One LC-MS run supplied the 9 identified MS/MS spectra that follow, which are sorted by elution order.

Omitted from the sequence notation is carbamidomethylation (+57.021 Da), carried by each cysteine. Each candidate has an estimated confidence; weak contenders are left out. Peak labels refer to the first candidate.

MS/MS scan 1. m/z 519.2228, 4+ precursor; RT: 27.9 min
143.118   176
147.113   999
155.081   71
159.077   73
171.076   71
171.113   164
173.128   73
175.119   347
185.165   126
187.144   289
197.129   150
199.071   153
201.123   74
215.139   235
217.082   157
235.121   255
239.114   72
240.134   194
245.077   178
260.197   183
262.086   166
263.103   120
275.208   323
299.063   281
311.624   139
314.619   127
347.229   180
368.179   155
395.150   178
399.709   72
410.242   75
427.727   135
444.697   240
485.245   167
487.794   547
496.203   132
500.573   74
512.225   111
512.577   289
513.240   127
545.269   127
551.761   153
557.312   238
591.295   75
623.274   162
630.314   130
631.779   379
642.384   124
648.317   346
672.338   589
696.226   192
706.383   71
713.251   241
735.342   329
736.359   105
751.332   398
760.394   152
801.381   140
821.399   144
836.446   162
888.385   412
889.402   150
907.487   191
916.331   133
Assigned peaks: y1 +K (147.113) | y5 (591.295) | y6 +C (751.332) | y9²⁺ +THL (551.761) | y9³⁺ (368.179) | y10²⁺ +C (631.779) | b3 +CPH (395.150) | b4 +T (496.203) | b6 +CG (713.251) | y10-NH3²⁺ (623.274) | int. CTHL (512.225)
Likeliest peptide: CPHTCGVCTHLCSDLEK (prob. 85%); alternatively CPHTCGVCTLHCSDLEK (prob. 10%)
The order of two neighbouring residues is in doubt.
Modifications: only the fixed ones
Molecular formula: C82H132N26O29S4
Mass error: +4.1 ppm
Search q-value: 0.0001
Stretches of unproven order: C1-H3, C5-G6, T9-L11, S13-E16

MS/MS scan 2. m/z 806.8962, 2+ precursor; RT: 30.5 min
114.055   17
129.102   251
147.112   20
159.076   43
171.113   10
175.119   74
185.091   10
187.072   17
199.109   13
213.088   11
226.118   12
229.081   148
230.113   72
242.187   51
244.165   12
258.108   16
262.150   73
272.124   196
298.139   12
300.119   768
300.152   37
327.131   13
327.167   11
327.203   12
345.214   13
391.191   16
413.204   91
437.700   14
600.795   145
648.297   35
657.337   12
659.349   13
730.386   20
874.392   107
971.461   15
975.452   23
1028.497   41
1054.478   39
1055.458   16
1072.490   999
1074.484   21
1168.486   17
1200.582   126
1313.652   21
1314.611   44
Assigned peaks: y1 +R (175.119) | y2 +S (262.150) | y3 +E (391.191) | y5 +QE (648.297) | y7 +PE (874.392) | y7²⁺ (437.700) | y8 +T (975.452) | y9 +P (1072.490) | y10 +K (1200.582) | y10²⁺ (600.795) | y11 +L (1313.652) | y11²⁺ (657.337) | b1 +[+42.0106]-A (114.055) | b2 +D (229.081) | b3 +A (300.119) | b4 +L (413.204) | y9-H2O (1054.478) | y9-NH3 (1055.458) | a3 (272.124) | int. DA-CO (159.076) | int. PT-CO (171.113) | int. DA (187.072) | int. PT (199.109) | int. EQ-CO (230.113) | int. LK (242.187) | int. EQ (258.108) | int. KPT (327.203)
Likeliest peptide: [+42.0106]-ADALKPTPEQEESR (prob. 99%)
Modifications: acetylation on the N-terminus
Molecular formula: C67H109N19O27
Mass error: +2.4 ppm
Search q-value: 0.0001
Stretches of unproven order: P8-E9, Q10-E11

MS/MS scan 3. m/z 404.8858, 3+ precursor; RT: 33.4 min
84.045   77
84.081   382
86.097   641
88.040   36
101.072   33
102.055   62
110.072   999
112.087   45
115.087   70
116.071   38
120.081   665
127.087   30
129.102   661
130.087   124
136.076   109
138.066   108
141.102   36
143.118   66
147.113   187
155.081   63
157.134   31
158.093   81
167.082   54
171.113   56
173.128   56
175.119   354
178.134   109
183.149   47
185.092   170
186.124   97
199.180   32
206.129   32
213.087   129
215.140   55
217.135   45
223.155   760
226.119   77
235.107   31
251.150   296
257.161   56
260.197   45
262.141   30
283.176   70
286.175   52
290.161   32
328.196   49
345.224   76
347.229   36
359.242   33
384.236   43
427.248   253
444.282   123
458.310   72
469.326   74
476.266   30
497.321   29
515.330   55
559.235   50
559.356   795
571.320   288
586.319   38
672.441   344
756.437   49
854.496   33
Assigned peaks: y1 +R (175.119) | y3 +GI (345.224) | y5 +PE (571.320) | y7 +GK (756.437) | y8²⁺ +P (427.248) | y1-NH3 (158.093) | y3-NH3 (328.196) | a2 (217.135) | int. PGK (283.176) | immonium E-H2O (84.045) | immonium K-NH3 (84.081) | immonium L/I (86.097) | immonium D (88.040) | immonium E (102.055) | immonium R-NH3 (112.087) | immonium F (120.081)
Likeliest peptide: FPDPGKPEGIR (prob. 99%)
Modifications: none
Molecular formula: C55H85N15O16
Mass error: +4.7 ppm
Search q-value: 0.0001
Stretches of unproven order: F1-D3, G5-K6, P7-E8, G9-I10

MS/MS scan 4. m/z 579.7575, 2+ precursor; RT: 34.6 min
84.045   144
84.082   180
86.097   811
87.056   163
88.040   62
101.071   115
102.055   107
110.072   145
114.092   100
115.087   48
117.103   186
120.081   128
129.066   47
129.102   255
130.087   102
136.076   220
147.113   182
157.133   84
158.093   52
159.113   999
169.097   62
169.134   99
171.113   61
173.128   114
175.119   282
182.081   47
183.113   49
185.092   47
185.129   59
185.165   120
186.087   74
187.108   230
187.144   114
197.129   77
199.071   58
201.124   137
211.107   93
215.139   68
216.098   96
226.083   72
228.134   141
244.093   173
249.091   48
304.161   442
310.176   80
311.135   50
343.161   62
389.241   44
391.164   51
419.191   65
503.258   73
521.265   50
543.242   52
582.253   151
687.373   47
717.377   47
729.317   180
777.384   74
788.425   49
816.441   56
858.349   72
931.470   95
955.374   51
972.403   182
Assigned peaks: y1 +R (175.119) | y2 +E (304.161) | y3 +D (419.191) | y4 +Y (582.253) | y5 +F (729.317) | y7 +NE (972.403) | b2 +SV (187.108) | y1-NH3 (158.093) | y7-NH3 (955.374) | b2-H2O (169.097) | a2 (159.113) | int. VNE (343.161) | int. NEF (391.164) | immonium E-H2O (84.045) | immonium N (87.056) | immonium D (88.040) | immonium E (102.055) | immonium F (120.081) | immonium Y (136.076)
Likeliest peptide: SVNEFYDER (prob. 99%)
Modifications: none
Molecular formula: C50H71N13O19
Mass error: +1.3 ppm
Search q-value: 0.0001
Stretches of unproven order: S1-V2, N3-E4

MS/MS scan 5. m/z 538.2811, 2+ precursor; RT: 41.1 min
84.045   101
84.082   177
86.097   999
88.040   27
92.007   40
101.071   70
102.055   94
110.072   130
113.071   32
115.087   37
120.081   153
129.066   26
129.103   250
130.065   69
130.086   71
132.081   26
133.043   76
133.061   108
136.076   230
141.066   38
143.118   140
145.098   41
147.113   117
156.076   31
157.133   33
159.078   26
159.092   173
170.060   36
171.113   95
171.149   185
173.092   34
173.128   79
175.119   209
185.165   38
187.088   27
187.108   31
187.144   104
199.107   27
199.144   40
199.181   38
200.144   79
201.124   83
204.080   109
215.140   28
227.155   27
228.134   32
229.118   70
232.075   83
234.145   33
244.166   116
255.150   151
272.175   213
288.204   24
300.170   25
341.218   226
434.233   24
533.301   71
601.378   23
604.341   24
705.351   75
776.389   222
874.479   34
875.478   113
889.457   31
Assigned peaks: y1 +R (175.119) | y4 +TSA (434.233) | y5 +V (533.301) | y7 +GD (705.351) | y8 +A (776.389) | y9 +L (889.457) | b2 +WL (300.170) | a2 (272.175) | immonium L/I (86.097) | immonium D (88.040) | immonium W (159.092)
Likeliest peptide: WLAGDVTSAR (prob. 99%)
Modifications: none
Molecular formula: C47H74N14O15
Mass error: +1.7 ppm
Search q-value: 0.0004
Stretches of unproven order: G4-D5, T7-A9

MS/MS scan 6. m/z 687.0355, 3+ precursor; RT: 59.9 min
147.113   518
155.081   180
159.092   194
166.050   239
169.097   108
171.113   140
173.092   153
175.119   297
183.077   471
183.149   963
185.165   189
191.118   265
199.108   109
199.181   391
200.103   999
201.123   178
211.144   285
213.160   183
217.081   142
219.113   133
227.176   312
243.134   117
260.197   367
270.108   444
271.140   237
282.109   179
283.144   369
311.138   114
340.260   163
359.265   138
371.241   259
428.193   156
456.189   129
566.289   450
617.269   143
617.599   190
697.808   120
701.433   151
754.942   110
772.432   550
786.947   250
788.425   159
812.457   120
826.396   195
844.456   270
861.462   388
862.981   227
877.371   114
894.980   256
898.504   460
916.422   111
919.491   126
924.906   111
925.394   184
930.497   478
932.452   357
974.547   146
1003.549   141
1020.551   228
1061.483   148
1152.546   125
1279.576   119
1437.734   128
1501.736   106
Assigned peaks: y1 +K (147.113) | y2 +L (260.197) | y3 +V (359.265) | y15²⁺ (786.947) | y16²⁺ +D (844.456) | y17²⁺ +T (894.980) | y18²⁺ +A (930.497) | b2 +AQ (200.103) | b3 +A (271.140) | y15-CH4SO²⁺ (754.942) | y16-CH4SO²⁺ (812.457) | y17-CH4SO²⁺ (862.981) | y18-CH4SO²⁺ (898.504) | b2-NH3 (183.077)
Likeliest peptide: AQATDSGM[+15.9949]AIRPLTAAEVLK (prob. 90%)
Modifications: oxidation on M8
Molecular formula: C87H151N25O30S
Mass error: +3.3 ppm
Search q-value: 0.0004
Stretches of unproven order: A1-Q2, S6-E17

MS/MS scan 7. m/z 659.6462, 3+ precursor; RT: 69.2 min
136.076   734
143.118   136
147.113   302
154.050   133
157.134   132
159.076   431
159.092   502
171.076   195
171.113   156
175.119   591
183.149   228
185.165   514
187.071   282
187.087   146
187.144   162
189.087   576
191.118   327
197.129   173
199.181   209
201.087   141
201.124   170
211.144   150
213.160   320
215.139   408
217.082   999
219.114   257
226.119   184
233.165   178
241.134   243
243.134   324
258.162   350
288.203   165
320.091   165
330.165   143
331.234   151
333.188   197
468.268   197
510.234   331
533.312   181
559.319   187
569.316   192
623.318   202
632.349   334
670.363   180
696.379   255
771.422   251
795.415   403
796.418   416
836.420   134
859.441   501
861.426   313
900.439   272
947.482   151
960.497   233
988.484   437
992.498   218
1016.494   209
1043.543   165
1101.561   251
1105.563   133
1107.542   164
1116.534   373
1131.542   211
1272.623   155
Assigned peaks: y1 +R (175.119) | y4 +TM[+15.9949]S (510.234) | y5 +L (623.318) | b2 +AF (219.114) | y5-CH4SO (559.319) | y10-CH4SO (1107.542) | a2 (191.118) | immonium Y (136.076) | immonium W (159.092)
Likeliest peptide: AFTWGDKDGVNYLTM[+15.9949]SR (prob. 90%)
Modifications: oxidation on M15
Molecular formula: C87H129N23O28S
Mass error: +3.5 ppm
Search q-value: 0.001
Stretches of unproven order: A1-F2, T3-Y12, T14-S16

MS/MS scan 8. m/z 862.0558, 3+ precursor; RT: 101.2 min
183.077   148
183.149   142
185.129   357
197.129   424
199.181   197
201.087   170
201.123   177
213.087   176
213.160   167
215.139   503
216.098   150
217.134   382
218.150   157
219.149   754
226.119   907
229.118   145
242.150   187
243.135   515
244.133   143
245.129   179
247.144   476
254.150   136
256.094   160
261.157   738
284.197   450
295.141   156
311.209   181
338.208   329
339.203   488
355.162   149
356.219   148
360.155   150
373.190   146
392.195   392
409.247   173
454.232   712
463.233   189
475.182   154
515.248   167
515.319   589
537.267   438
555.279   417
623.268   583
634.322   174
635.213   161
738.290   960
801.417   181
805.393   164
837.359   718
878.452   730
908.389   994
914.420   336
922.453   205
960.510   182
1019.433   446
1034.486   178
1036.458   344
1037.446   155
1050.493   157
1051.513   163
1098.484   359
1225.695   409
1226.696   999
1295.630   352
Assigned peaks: y2 +NK (261.157) | y3 +M (392.195) | y4 +A (463.233) | y5 +C (623.268) | y6 +D (738.290) | y7 +V (837.359) | y8 +A (908.389) | y9 +Q (1036.458) | b2 +FV (247.144) | b8 (801.417) | y2-NH3 (244.133) | y9-NH3 (1019.433) | a2 (219.149) | int. PGA (226.119) | int. GAI (242.150) | int. VPG (254.150) | int. PGAI (339.203) | int. PFD (360.155) | int. PGAID (454.232) | int. PFDD (475.182) | int. PGAIDT (555.279) | int. PFDDC (635.213)
Likeliest peptide: FVPGAIDTPFDDCLQAVDCAMNK (prob. 90%)
Modifications: only the fixed ones
Molecular formula: C111H170N28O37S3
Mass error: +0.5 ppm
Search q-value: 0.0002
Stretches of unproven order: F1-V2, P3-T8, P9-L14, N22-K23

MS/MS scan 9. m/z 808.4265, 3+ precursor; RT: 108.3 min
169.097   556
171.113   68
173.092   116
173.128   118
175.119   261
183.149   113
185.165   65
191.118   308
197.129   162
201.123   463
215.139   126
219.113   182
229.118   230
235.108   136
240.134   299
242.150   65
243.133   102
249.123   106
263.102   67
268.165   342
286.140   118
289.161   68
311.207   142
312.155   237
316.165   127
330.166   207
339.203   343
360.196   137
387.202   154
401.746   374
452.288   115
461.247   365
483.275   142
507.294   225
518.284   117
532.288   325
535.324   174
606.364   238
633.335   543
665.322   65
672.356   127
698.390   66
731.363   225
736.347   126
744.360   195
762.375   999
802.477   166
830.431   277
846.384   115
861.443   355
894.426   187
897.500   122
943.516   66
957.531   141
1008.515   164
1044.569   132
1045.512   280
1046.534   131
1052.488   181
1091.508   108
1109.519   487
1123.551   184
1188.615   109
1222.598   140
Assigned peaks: y4 (518.284) | y5 +M[+15.9949] (665.322) | y6 +A (736.347) | y8 +SA (894.426) | y10 +GT (1052.488) | y11 +G (1109.519) | y12 +L (1222.598) | b2 +AF (219.113) | b3 +P (316.165) | b4 +A (387.202) | y6-CH4SO (672.356) | y8-CH4SO (830.431) | y11-CH4SO (1045.512) | y11-H2O (1091.508) | a2 (191.118)
Likeliest peptide: AFPAVPAAVLTYLGGTSAAM[+15.9949]LEEK (prob. 90%)
Modifications: oxidation on M20
Molecular formula: C110H175N25O34S
Mass error: +5.1 ppm
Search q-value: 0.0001
Stretches of unproven order: A1-F2, V5-Y12, G15-T16, S17-A18, L21-K24

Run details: Sampled organism(s): Phaeocystis antarctica. Proteins were cut into peptides with trypsin. Measured on Q Exactive.